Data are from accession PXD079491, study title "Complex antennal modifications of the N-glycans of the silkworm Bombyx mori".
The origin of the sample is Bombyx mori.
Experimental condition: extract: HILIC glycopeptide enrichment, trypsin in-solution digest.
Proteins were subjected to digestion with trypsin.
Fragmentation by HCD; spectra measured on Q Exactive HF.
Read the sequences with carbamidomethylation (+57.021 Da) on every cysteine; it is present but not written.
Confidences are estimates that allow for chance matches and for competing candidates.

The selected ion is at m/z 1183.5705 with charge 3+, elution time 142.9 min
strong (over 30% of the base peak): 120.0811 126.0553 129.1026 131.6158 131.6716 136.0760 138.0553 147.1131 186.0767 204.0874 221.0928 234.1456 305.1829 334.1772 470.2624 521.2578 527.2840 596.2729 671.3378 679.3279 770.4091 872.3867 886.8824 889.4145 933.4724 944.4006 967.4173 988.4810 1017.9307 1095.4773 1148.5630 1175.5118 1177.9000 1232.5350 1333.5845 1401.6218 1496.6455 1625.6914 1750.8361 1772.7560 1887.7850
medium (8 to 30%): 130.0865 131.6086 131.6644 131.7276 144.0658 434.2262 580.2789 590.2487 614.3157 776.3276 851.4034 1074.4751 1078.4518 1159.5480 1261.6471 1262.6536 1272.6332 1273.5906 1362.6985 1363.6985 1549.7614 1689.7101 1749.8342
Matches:
1. EWHHWLVGNIQGNEVNSGETLSQYVGSGPPEK [very strong]
Theoretical neutral mass: 3547.6757 Da
Protein match: Phosphatidylethanolamine-binding protein (100101169, A0A8R2GD81)
Species: Bombyx mori
Residues the ladder does not order: E1-H4, G8-N9, Q11-V15, N16-E19, S22-Q23, P29-E31
Peak labels:
  129.1026 y1-H2O
  130.0865 y1-NH3
  136.0760 imm. Y
  147.1131 y1
  470.2624 y4
  527.2840 y5
  580.2789 b9²⁺
  590.2487 b4
  614.3157 y6
  671.3378 y7
  770.4091 y8
  776.3276 b5
  889.4145 b6
  933.4724 y9
  988.4810 b7
  1148.5630 y11
  1159.5480 b9
  1177.9000 precursor-NH3³⁺
  1261.6471 y12
  1262.6536 y12+i
  1272.6332 b10
  1362.6985 y13
  1363.6985 y13+i
  1749.8342 y17
  1750.8361 y17+i
Likely interfering peptide: YGLFDFEYTHQCQGTSEASK (2+), giving b2 221.0928, y2 234.1456, y3 305.1829, b3 334.1772, y4 434.2262, y5 521.2578, b5 596.2729, y7 679.3279, b7 872.3867, y9 967.4173, y10 1095.4773, y11 1232.5350, y12 1333.5845, b11 1401.6218, y13 1496.6455, y14 1625.6914, b13 1689.7101, y15 1772.7560, y16 1887.7850